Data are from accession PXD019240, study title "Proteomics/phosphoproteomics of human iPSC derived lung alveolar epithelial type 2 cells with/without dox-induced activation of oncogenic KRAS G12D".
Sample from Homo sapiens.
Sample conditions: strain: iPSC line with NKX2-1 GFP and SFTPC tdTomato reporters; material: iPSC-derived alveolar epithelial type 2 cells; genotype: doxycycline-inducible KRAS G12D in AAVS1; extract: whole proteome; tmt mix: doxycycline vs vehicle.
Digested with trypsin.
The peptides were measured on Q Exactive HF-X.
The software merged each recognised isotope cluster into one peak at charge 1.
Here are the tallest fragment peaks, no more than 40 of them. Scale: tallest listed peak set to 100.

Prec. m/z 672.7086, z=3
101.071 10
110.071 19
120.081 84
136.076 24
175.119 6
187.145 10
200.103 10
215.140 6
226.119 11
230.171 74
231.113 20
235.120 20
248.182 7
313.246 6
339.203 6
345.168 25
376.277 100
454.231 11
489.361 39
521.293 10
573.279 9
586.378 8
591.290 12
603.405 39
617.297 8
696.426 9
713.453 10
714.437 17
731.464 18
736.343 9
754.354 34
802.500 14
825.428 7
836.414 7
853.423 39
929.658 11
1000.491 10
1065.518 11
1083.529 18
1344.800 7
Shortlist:
  HPQLDYVFTLAQNLK[+229.1629] [0.99]
Formula: C91[13C]4H147N22[15N]O25
Theoretical neutral mass: 2015.1043 Da
Bonds covered: 10 of 14
From protein: Utrophin (UTRN, P46939)
Protein positions: 2280-2294
Organism: Homo sapiens
Measured neutral mass: 2015.104 Da
Order not fixed by the main ion series: H1-P2, Q3-D5, T9-L10
Matched peaks: 101.07 (imm(Q)); 110.07 (imm(H)); 120.08 (imm(F)); 136.08 (imm(Y)); 187.15 (int TL-CO); 200.10 (int AQ); 215.14 (int TL); 226.12 (int PQ); 230.17 (whole tag); 235.12 (b2); 339.20 (int PQL); 345.17 (b3-H2O); 376.28 (y1); 454.23 (int PQLD); 489.36 (y2); 573.28 (b5-H2O); 586.38 (y3-NH3); 591.29 (b5); 603.41 (y3); 617.30 (int PQLDY); 713.45 (y4-H2O); 714.44 (y4-NH3); 731.46 (y4); 736.34 (b6-H2O); 754.35 (b6); 802.50 (y5); 825.43 (a7); 853.42 (b7); 1000.49 (b8); 1083.53 (b9-H2O)